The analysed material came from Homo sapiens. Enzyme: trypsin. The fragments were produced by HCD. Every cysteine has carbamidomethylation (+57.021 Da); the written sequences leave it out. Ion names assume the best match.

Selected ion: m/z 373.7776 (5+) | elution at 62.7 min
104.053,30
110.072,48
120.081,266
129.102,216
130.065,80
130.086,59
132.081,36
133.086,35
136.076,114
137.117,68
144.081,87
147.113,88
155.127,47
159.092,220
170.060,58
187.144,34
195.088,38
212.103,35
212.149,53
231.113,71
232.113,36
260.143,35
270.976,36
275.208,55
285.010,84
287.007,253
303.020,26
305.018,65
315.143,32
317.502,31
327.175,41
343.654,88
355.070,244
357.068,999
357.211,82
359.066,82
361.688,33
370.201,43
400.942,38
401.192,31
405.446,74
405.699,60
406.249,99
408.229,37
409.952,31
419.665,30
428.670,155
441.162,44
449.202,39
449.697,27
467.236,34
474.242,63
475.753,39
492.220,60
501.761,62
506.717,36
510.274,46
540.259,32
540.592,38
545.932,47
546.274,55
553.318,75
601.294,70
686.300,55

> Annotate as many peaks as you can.
y1 (147.113), y2 (275.208), y3 (406.249), y4 (553.318), y5++ (370.201), y7++ (475.753), y7+++ (317.502), y13+++ (545.932), b9++ (506.717), y1-H2O (129.102), y1-NH3 (130.086), y5-NH3++ (361.688), y7-NH3++ (467.236), int. YRGD (492.220), immonium M (104.053), immonium H (110.072), immonium F (120.081), immonium Y (136.076), immonium W (159.092)

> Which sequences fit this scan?
NDGHYRGDPNWFMKK [confident, 99%]

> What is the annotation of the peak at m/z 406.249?
The peak at m/z 406.249 belongs to y3, i.e. the last 3 residues (MKK), charge 1+.

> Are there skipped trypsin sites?
2; cleavage was missed after R6 and K14.